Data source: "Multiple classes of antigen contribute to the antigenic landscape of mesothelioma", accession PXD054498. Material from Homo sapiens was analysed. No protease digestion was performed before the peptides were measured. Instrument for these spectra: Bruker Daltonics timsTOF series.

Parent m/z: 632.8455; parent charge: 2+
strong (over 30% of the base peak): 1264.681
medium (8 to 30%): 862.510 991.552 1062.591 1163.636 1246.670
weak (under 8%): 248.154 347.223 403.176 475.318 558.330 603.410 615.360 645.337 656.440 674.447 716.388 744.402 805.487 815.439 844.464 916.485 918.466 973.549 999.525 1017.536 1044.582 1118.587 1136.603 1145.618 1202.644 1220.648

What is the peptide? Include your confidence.
TTAEGMAKKVTK [99%]

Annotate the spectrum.
  1264.681 precursor
  1062.591 y10
  862.510 y8
  991.552 y9
  1163.636 y11
  1017.536 b10
  674.447 y6
  805.487 y7
  1118.587 b11
  918.466 b9
  603.410 y5
  1044.582 y10-18
  475.318 y4
  973.549 y9-18
  1145.618 y11-18
  403.176 b4
  999.525 b10-18
  347.223 y3
  248.154 y2
  656.440 y6-18

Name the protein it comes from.
Histone H1.10 (H1-10, Q92522), residues 12 to 23.

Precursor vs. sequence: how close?
The error is -7.3 ppm relative to the theoretical m/z of 632.8501.

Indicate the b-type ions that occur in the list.
b4, b9, b10 and b11.

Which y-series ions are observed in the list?
y2, y3, y4, y5, y6, y7, y8, y9, y10 and y11.